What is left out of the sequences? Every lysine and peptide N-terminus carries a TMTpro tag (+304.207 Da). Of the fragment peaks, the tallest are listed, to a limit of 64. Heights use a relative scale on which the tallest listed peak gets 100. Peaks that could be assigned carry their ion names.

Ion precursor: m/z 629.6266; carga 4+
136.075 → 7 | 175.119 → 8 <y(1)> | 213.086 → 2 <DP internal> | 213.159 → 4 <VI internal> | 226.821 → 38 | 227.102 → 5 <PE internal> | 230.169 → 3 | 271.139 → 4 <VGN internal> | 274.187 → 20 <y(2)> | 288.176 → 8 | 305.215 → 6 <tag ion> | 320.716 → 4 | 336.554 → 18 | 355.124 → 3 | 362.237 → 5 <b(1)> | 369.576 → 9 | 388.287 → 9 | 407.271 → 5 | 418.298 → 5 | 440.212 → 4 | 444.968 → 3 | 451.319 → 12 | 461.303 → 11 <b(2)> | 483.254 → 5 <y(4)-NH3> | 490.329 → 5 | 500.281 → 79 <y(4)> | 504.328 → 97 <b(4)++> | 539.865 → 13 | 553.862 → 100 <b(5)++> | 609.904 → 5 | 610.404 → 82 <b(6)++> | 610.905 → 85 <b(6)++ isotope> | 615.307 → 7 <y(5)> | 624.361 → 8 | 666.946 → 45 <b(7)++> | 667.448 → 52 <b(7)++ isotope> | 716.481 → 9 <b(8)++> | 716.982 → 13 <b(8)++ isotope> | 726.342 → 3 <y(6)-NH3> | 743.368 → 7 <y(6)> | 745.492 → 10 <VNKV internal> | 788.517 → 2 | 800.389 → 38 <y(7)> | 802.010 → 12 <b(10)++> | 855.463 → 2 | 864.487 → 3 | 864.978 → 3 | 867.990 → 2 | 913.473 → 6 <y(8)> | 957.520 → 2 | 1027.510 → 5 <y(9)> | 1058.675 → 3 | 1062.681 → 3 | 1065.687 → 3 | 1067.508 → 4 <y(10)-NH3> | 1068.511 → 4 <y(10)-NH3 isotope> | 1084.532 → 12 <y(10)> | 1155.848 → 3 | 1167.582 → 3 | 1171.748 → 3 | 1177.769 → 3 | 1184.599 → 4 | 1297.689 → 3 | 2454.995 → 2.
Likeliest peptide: GVNKVILVGNLGQDPEVR, high
Modified residues: only the fixed ones; Chemical formula: C99[13C]14H193N27[15N]4O32; Monoisotopic mass: 2514.4779 Da; Mass error: -0.2 ppm; Explained intensity: 79%; Observed mass: 2514.477 Da

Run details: Enzyme: trypsin. The peptides were measured on Orbitrap Fusion Lumos.